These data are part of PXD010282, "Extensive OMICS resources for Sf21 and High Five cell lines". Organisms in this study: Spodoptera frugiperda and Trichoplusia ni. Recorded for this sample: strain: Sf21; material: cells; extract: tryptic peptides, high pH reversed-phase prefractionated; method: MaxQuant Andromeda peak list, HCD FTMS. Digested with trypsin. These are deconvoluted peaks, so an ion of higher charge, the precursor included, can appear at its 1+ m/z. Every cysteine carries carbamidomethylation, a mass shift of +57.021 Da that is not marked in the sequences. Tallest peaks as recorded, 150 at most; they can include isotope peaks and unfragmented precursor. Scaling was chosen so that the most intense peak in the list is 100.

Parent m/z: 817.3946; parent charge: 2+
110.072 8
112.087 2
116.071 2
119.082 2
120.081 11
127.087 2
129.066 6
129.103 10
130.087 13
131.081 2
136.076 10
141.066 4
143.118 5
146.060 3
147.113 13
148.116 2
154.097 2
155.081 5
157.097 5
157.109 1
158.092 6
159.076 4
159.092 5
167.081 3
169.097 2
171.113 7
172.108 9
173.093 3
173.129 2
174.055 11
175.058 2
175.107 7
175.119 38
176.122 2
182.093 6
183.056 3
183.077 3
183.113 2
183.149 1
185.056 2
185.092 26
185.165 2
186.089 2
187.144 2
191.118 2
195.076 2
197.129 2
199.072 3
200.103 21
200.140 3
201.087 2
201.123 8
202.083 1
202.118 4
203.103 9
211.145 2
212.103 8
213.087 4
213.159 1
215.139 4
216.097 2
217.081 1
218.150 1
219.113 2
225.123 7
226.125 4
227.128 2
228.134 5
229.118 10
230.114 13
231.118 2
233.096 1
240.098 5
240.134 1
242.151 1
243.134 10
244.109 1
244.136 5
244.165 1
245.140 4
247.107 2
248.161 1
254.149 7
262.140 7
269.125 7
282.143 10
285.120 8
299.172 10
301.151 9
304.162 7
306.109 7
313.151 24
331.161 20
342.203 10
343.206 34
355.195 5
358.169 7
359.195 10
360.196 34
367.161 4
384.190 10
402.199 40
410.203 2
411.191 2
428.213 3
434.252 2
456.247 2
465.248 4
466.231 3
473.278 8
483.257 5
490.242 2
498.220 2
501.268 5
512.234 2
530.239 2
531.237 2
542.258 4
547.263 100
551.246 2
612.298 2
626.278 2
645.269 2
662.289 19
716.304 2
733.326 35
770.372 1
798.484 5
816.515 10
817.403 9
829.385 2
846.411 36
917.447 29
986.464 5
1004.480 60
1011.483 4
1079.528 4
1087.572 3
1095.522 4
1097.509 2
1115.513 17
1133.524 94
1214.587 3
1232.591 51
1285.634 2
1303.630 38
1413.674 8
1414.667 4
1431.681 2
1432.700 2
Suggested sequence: TTQAVESALADGWER (secure)
Modifications: none; Molecular formula: C69H108N20O26; Calculated mass: 1632.7744 Da; Error: +0.2 ppm; Explained intensity: 65%; Bonds covered: 13 of 14; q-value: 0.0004; Observed mass: 1632.775 Da
Marked peaks: [(547.263, "y4"), (1133.524, "y10"), (1004.480, "y9"), (1232.591, "y11"), (402.199, "b4"), (1303.630, "y12"), (175.119, "y1"), (846.411, "y7"), (733.326, "y6"), (917.447, "y8"), (185.092, "b2-H2O"), (313.151, "b3-H2O"), (200.103, "internal QA"), (331.161, "b3"), (662.289, "y5"), (1115.513, "y10-H2O"), (230.114, "internal TQ"), (299.172, "internal QAV"), (384.190, "b4-H2O"), (229.118, "internal VE"), (301.151, "internal TQA"), (203.103, "b2"), (172.108, "internal QA-CO"), (1413.674, "y13-H2O"), (212.103, "internal TQ-H2O"), (201.123, "internal VE-CO"), (304.162, "y2"), (171.113, "internal AV"), (175.107, "a2"), (158.092, "y1-NH3"), (143.118, "internal AV-CO"), (501.268, "b5"), (159.092, "W immonium"), (483.257, "b5-H2O"), (986.464, "y9-H2O"), (1414.667, "y13-H2O M+1"), (141.066, "internal SA-H2O"), (202.118, "internal TQ-CO"), (159.076, "internal SA"), (1214.587, "y11-H2O"), (428.213, "internal QAVE"), (199.072, "internal ES-H2O"), (1431.681, "y13"), (490.242, "y3"), (612.298, "b6-H2O"), (645.269, "y5-NH3"), (716.304, "y6-NH3"), (530.239, "y4-NH3"), (829.385, "y7-NH3"), (112.087, "R-NH3 immonium"), (176.122, "y1 M+1"), (231.118, "internal TQ M+1"), (131.081, "internal SA-CO"), (770.372, "b8-H2O"), (217.081, "internal ES"), (244.109, "internal GW"), (157.109, "y1-H2O")]